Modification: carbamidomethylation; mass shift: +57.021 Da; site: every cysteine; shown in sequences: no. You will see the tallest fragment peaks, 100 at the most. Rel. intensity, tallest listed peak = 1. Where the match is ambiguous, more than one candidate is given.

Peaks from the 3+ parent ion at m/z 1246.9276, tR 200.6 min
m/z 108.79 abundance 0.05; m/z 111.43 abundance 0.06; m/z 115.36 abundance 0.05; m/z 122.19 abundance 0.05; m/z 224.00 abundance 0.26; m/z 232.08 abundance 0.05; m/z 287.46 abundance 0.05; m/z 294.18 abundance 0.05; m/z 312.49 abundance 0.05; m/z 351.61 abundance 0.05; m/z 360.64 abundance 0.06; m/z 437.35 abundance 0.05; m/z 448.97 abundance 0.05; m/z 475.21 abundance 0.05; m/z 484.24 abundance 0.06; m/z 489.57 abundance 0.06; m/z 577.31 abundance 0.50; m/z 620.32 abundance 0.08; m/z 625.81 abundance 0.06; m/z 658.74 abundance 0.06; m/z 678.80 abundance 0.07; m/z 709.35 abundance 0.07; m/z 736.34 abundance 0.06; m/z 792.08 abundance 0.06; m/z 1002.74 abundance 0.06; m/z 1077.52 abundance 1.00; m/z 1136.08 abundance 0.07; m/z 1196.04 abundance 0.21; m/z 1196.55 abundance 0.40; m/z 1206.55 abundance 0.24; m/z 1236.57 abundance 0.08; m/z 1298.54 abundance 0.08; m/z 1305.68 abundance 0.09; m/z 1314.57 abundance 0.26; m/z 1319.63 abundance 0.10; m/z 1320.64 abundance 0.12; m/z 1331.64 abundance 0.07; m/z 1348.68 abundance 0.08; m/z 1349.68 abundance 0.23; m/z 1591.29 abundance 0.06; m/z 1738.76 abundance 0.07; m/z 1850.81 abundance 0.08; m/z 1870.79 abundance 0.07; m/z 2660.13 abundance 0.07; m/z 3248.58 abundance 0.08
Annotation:
y9	1077.52
y4	577.31
y21^2 M+1	1196.55
y10	1206.55
y21^2	1196.04
y11 M+1	1320.64
y11	1319.63
b12	1348.68
y22-H2O^2	1236.57
y16	1850.81
int(PDTVA)	484.24
y2	294.18
Peptide call: [Carbamyl]-KIGYNPDTVAFVPISGWNGDNMLEPSANMPWFK (55%)
Observed mass: 3737.761 Da

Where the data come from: Origin (species): Homo sapiens. Sample conditions: material: cells; strain: 143B.TK- and its rho0 derivative (mixed); method: SILAC labelling, Q Exactive; silac mix: rho0 cells versus parental 143B.TK- cells; fraction: pH 6. For digestion, trypsin was used. The peptide ions were fragmented by HCD.